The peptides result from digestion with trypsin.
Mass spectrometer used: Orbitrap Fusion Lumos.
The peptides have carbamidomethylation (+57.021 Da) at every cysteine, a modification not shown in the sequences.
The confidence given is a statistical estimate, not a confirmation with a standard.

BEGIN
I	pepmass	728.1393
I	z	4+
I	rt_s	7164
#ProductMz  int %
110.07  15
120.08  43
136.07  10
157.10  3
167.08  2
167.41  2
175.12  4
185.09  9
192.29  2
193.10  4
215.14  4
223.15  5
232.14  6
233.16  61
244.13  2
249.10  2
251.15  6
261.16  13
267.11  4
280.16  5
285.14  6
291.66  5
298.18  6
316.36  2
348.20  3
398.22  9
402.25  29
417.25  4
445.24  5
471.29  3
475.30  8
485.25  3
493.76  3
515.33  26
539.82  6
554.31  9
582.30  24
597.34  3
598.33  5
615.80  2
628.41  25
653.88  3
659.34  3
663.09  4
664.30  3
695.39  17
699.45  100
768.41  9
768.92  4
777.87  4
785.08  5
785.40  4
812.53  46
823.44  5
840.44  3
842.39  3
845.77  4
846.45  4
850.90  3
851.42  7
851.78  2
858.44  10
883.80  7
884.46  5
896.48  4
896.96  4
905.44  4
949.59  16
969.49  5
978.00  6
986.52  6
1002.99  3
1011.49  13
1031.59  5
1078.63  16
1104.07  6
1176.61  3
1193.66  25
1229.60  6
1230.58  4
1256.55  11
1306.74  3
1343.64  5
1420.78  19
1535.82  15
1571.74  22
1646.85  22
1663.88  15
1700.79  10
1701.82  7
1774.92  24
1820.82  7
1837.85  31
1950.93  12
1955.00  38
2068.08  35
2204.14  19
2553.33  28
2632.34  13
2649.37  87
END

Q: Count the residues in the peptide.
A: Number of residues: 25.

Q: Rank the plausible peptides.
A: LFPSIFHLYQQDNLDEHIAIIGIGR, 98%

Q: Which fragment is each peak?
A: 699.45: y7 | 2649.37: y23 | 233.16: a2 | 812.53: y8 | 120.08: immonium F | 1955.00: y17 | 2068.08: y18 | 402.25: y4 | 515.33: y5 | 1193.66: y11 | 628.41: y6 | 1774.92: y16-NH3 | 582.30: PSIFH internal | 1646.85: y15-NH3 | 1420.78: y13 | 695.39: PSIFHL internal | 1078.63: y10 | 949.59: y9 | 1535.82: y14 | 1663.88: y15 | 110.07: immonium H | 2632.34: y23-NH3 | 261.16: b2 | 136.07: immonium Y | 768.41: y14^2+ | 398.22: IFH internal | 185.09: PS internal | 475.30: y9^2+ | 883.80: y23^3+ | 298.18: PSI internal | 539.82: y10^2+ | 285.14: FH internal | 232.14: y2 | 251.15: HL internal | 978.00: y17^2+ | 280.16: PSI-H2O internal | 445.24: b4 | 223.15: HL-CO internal | 823.44: y15-H2O^2+ | 969.49: y17-NH3^2+ | 417.25: a4 | 267.11: EH internal | 175.12: y1 | 1306.74: y12 | 1176.61: y20^2+ | 597.34: y11^2+ | 157.10: PS-CO internal | 653.88: y12^2+ | 485.25: SIFH internal | 249.10: EH-H2O internal | 167.08: PS-H2O internal

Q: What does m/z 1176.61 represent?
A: For m/z 1176.61, the assignment is y20^2+: the last 20 residues (FHLYQQDNLDEHIAIIGIGR), charge 2+.

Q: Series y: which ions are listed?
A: y1, y2, y4, y5, y6, y7, y8, y9, y10, y11, y12, y13, y14, y15, y17, y18, y20 and y23.

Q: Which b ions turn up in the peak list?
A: b2 and b4.